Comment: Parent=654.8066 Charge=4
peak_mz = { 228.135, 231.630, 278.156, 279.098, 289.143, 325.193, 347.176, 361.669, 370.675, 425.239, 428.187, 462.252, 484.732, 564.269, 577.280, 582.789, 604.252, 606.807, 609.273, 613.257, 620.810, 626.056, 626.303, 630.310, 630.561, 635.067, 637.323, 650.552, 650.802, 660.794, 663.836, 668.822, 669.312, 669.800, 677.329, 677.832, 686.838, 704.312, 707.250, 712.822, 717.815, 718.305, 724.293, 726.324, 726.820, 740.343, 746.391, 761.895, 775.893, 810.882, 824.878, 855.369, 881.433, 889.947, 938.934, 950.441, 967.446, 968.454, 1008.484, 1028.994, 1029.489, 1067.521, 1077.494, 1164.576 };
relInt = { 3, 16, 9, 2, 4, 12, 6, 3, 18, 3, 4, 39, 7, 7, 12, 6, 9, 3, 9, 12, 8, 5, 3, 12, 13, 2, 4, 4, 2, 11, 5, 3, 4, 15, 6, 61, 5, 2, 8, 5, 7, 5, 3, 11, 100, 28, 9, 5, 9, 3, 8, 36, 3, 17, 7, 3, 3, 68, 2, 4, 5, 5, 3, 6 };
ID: R[Label:13C(6)]DS[Phospho]FDDR[Label:13C(6)]GPSLNPVLDYDHGSR[Label:13C(6)]
Posterior probability: 99%
Modifications: a heavy SILAC label on R1, phosphorylation on S3, a heavy SILAC label on R7 and a heavy SILAC label on R22; Chemical formula: C88[13C]18H161N34O41P; Monoisotopic mass: 2615.1900 Da; Precursor mass error: +2.8 ppm; Matched intensity: 88%; Bond coverage: 12 of 21; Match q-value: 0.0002; Protein match: Matrin-3 (MATR3, P43243); Location: 186-207; Organism: Homo sapiens; Residues the ladder does not order: R1-D2, S3-D5, D6-S10, G20-R22
Assigned peaks:
y(3)	325.193
y(4)	462.252
y(4)^2	231.630
y(5)	577.280
y(5)^2	289.143
y(6)	740.343
y(6)^2	370.675
y(7)	855.369
y(7)^2	428.187
y(8)	968.454
y(8)^2	484.732
y(9)	1067.521
y(10)	1164.576
y(10)^2	582.789
y(17)^3	637.323
b(2)	278.156
b(5)	707.250
b(10)^2	613.257
b(11)^2	669.800
b(12)^2	726.820
b(14)^2	824.878
b(16)^2	938.934
y(6)-18^2	361.669
y(8)-18	950.441
b(3)-98	347.176
b(5)-98	609.273
b(10)-98^2	564.269
b(10)-18^2	604.252
b(11)-98^2	620.810
b(11)-18^2	660.794
b(12)-98^2	677.832
b(12)-18^2	717.815
b(12)-17^2	718.305
b(14)-98^2	775.893
b(16)-98^2	889.947
b(18)-98^2	1028.994
parent-98^4	630.310
parent-17^4	650.552
LN internal	228.135
DY internal	279.098
PVLD internal	425.239
parent-98^4 13C	630.561
parent-17^4 13C	650.802
b(18)-98^2 13C	1029.489

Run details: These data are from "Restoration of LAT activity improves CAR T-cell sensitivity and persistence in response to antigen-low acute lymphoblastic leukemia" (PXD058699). Sampled organism(s): Homo sapiens. Sample conditions: strain: Jurkat (CD22BBz CAR clone) co-incubated with NALM6; material: cells; time: 15 min co-incubation; extract: phosphopeptides (TiO2 and Fe-NTA enrichment); fraction: high pH fraction 6. The digestion used trypsin. Fragmentation was carried out by HCD, with Q Exactive HF-X as the instrument.